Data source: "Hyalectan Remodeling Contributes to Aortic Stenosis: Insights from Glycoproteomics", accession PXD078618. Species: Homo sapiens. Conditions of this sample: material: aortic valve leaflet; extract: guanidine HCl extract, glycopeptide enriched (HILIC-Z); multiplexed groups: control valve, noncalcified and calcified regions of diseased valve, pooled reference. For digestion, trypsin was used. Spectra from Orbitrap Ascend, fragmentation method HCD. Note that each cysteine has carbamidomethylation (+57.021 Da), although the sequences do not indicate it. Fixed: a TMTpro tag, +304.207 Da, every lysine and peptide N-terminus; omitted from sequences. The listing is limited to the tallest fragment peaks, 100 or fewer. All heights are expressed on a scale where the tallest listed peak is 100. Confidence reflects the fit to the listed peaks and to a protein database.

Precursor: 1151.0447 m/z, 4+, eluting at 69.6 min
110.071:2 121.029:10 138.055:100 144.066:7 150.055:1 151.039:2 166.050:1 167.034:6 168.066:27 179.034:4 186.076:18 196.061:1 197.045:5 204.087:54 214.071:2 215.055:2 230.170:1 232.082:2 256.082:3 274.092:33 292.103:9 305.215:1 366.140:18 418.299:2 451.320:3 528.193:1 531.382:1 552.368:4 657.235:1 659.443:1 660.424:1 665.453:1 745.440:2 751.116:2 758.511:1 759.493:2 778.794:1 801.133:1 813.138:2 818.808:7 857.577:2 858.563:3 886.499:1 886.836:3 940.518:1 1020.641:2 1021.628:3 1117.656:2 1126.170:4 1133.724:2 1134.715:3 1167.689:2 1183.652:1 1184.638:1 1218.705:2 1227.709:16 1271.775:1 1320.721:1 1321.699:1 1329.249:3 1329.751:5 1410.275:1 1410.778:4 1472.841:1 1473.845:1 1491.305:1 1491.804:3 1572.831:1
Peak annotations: none made
Suggested sequence: unknown